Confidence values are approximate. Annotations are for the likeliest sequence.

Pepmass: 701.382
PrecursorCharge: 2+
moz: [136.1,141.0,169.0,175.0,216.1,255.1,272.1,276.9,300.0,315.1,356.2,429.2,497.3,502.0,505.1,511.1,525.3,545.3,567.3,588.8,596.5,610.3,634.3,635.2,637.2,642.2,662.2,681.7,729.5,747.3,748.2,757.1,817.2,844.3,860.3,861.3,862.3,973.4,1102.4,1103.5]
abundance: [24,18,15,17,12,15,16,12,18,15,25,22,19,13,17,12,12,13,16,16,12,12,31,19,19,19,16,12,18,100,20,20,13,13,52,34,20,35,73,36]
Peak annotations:
175.0,y1 +R
634.3,y5
747.3,y6 +I
860.3,y7 +L
973.4,y8 +L
1102.4,y9 +E
300.0,b2 +LW
429.2,b3 +E
356.2,y3-NH3
637.2,b5-H2O
272.1,a2
748.2,y6+i
861.3,y7+i
1103.5,y9+i
Candidate: LWELLIC[Carbamidomethyl]TPTR (0.98)
Calculated monoisotopic mass: 1400.7486 Da | Share of listed intensity explained: 55% | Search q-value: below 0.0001 | Protein match: DUF1092 family protein (Tery_3687, Q10YC6) | Protein positions: 27-37 | Precursor neutral mass: 1400.749 Da

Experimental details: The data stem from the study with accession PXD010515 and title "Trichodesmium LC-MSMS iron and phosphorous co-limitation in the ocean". Sample from Trichodesmium erythraeum IMS101. Sample conditions: strain: IMS101. Digest: trypsin. Acquisition was done on Orbitrap Fusion. Fragment tolerance: 0.5 m/z.